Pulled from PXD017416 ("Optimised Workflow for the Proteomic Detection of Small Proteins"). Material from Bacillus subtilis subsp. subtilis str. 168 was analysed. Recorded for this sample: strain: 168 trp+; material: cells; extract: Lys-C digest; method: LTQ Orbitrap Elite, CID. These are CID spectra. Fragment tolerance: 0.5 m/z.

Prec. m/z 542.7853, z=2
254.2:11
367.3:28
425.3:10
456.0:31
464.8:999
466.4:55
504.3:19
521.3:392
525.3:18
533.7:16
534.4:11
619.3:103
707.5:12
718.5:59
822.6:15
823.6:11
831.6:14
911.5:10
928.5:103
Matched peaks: y5 (619.3) | y6 (718.5) | y8 (928.5) | y8^2 (464.8) | b2 (254.2) | b3 (367.3) | b4 (466.4) | y8-H2O^2 (456.0)
Possible peptides:
  (carb)-LPLVDDQNK (90%)
Modified residues: carbamylation on the N-terminus; Precursor error: +0.0 ppm; Share of listed intensity explained: 72%; Bond coverage: 4 of 8; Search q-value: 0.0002; Protein match: Inosine-5'-monophosphate dehydrogenase (guaB, P21879); Location: 186-194; Protein's organism: Bacillus subtilis; Measured neutral mass: 1083.556 Da; Residues the ladder does not order: D5-K9